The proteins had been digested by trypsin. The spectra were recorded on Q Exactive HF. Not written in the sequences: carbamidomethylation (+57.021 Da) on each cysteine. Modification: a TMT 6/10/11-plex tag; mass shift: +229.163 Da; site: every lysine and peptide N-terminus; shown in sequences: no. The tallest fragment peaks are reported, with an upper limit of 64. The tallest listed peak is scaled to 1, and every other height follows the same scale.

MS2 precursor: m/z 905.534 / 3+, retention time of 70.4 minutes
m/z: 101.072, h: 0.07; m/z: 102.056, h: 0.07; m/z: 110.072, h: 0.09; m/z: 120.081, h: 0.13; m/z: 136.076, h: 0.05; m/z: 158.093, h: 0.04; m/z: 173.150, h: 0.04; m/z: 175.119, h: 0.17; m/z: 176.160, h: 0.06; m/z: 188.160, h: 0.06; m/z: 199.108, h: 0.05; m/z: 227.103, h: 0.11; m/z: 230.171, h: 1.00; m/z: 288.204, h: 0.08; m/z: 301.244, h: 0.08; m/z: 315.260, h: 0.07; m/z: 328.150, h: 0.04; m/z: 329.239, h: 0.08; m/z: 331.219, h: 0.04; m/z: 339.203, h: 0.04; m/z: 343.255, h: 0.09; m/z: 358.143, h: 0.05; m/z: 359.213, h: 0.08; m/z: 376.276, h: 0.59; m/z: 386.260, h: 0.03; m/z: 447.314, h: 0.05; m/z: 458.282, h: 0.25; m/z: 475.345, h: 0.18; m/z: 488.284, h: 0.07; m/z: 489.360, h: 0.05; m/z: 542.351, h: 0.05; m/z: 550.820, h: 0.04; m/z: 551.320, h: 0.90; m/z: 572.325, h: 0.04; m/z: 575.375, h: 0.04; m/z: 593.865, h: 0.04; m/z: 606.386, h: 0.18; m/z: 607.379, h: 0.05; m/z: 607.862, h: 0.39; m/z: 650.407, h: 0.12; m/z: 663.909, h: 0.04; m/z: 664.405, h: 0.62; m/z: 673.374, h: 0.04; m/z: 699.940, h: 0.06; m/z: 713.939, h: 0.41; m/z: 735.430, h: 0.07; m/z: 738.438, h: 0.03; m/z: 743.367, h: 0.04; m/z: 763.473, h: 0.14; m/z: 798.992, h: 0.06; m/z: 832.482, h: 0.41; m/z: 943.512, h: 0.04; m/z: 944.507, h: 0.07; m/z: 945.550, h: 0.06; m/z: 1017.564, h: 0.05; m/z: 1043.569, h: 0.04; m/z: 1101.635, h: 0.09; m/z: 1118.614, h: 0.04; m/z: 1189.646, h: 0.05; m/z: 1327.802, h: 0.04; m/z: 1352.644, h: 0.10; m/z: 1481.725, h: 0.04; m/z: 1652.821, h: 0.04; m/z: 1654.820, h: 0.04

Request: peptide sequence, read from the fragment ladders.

The 3+ precursor ion, m/z 905.534, has neutral mass 2713.580 Da.

Stepping through the y ions from the C-terminus, beginning from water plus a proton (19.018):
y1 376.276: +357.258 = K(+229.16)
y2 475.345: +99.069 = V
y3 606.386: +131.041 = M
y4 735.430: +129.044 = E
y5 832.482: +97.052 = P
y7 1017.564: +185.082 = a gap that may be A + N, or G + Q (this step gives no order)
y8 1118.614: +101.050 = T
y9 1189.646: +71.032 = A
Gap from the last y ion to MH+: 1524.94 = an unread stretch

b ladder, read from the N-terminal end, beginning with a proton (1.007):
b1 359.213: +358.206 = E with the terminal +229.16
b2 458.282: +99.069 = V
b3 572.325: +114.043 = N
b? 1101.635: +529.310 = an unread stretch
b? 1327.802: +226.167 = maybe L/I + L/I

Between the cleavages of b 1327.802 and y 1189.646, by the precursor mass: 198.15 = maybe V + V

Putting the steps together: EVN[gap 529.310][gap 226.167][gap 198.15]AT[gap 185.082]PEMVK. This is not a full sequence.

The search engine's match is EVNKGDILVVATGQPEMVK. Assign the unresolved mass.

529.310 = K[TMT6plex]GD (calculated 529.306)
226.167 = IL (calculated 226.168)
198.15 = VV (calculated 198.137)
185.082 = GQ (calculated 185.080)
Total: 2713.566 Da calculated, 2713.580 Da from the precursor.

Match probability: 99%
Assigned peaks:
- Imm-Q, 101.072
- Imm-E, 102.056
- PE-CO internal, 199.108
- PE internal, 227.103
- tag ion, 230.171
- a1, 331.219
- PEM internal, 358.143
- b1, 359.213
- y1, 376.276
- b2, 458.282
- y2, 475.345
- b6++, 551.320
- b3, 572.325
- y3, 606.386
- b7++, 607.862
- b8++, 664.405
- b9++, 713.939
- y4, 735.430
- b10++, 763.473
- b11++, 798.992
- y5, 832.482
- y6-NH3, 943.512
- y7, 1017.564
- b6, 1101.635
- y8, 1118.614
- y9, 1189.646
- b8, 1327.802